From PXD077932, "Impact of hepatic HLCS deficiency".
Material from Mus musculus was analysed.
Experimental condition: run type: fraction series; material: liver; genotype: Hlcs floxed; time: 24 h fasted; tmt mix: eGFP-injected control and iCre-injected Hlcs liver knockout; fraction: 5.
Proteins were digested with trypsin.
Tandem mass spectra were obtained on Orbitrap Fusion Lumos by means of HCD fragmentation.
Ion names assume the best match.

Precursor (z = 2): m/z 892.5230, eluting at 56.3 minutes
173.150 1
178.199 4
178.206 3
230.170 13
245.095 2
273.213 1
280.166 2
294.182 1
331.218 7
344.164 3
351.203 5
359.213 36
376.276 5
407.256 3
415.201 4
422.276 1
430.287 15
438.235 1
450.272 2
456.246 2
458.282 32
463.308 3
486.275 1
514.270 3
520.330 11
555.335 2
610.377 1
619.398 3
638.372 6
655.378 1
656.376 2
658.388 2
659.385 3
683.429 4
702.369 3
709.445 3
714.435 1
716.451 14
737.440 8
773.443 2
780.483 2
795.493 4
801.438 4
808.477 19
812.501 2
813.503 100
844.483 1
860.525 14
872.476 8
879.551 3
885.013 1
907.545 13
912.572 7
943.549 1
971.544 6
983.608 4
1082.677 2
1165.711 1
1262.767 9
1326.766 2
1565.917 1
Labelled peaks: 230.17 cleaved tag; 245.10 int(PM[Oxidation]); 294.18 int(VPP); 331.22 a1; 344.16 int(VPM[Oxidation]); 351.20 int(PPVG); 359.21 b1; 376.28 y1; 407.26 y6++; 415.20 int(PM[Oxidation]VA); 430.29 a2; 438.24 int(PPVGS); 458.28 b2; 463.31 y2; 514.27 int(PM[Oxidation]VAV); 520.33 y3; 555.34 b3; 619.40 y4; 638.37 b4-CH4SO; 655.38 y11-NH3++; 702.37 b4; 716.45 y5; 737.44 b5-CH4SO; 773.44 a5; 795.49 y6-H2O; 801.44 b5; 808.48 b6-CH4SO; 813.50 y6; 844.48 a6; 860.53 precursor-CH4SO++; 872.48 b6; 907.55 b7-CH4SO; 912.57 y7; 943.55 a7; 971.54 b7; 983.61 y8; 1082.68 y9; 1165.71 y10-CH4SO; 1262.77 y11-CH4SO; 1326.77 y11
Peptide call: [TMT6plex]-EVPM[Oxidation]VAVPPVGSK[TMT6plex] (very strong, 99%)
Modified residues: a TMT 6/10/11-plex tag on the N-terminus, oxidation on M4 and a TMT 6/10/11-plex tag on K13
Chemical formula: C75[13C]8H140N16[15N]2O22S
Share of listed intensity explained: 90%
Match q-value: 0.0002
Observed mass: 1783.031 Da
Residues the ladder does not order: none